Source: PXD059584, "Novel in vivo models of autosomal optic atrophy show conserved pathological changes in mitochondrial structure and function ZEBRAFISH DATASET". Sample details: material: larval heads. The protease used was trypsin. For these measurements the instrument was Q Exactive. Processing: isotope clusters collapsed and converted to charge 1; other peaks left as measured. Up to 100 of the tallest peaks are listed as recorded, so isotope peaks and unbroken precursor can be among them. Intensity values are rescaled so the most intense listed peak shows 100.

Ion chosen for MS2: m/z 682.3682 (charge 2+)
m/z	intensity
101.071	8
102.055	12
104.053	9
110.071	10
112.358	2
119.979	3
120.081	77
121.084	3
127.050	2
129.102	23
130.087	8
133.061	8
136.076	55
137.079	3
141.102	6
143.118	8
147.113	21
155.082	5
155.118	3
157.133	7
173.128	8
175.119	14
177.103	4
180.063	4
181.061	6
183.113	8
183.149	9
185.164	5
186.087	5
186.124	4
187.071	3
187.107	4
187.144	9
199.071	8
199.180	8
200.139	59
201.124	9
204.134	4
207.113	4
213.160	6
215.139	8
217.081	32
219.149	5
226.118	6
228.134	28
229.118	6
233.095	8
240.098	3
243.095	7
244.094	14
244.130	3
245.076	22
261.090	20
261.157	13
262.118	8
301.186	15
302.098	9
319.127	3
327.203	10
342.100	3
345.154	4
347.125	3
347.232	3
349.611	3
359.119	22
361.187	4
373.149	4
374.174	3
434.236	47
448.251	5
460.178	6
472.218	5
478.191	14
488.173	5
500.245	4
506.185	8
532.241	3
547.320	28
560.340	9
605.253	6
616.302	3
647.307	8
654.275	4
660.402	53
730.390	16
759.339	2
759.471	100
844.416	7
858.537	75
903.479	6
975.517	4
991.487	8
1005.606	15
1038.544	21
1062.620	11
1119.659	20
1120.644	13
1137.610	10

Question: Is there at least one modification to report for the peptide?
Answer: No, nothing to report.

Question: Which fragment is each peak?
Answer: 175.119 (y1), 434.236 (y4), 547.320 (y5), 660.402 (y6), 759.471 (y7), 858.537 (y8), 1005.606 (y9), 1062.620 (y10), 1119.659 (y11), 245.076 (b2), 302.098 (b3), 359.119 (b4), 506.185 (b5), 605.253 (b6), 488.173 (b5-H2O), 217.081 (a2), 478.191 (a5), 185.164 (internal VL-CO), 187.071 (internal EG), 213.160 (internal VL), 244.094 (internal EGG), 262.118 (internal GGF), 361.187 (internal GGFV), 102.055 (immonium E), 120.081 (immonium F), 121.084 (immonium F+i)

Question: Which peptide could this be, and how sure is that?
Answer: DEGGFVVLIGTTR (strong)

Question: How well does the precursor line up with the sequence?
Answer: We calculate m/z 682.3644, so the error is +5.5 ppm.

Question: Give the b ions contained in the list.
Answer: b2, b3, b4, b5 and b6.

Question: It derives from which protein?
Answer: Titin isoform X1 (ttn.2, A0AC58GHF7), residues 11256 to 11268.

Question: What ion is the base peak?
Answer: The peak at m/z 759.471 is the ion y7, which here means the last 7 residues (VLIGTTR), charge 1+.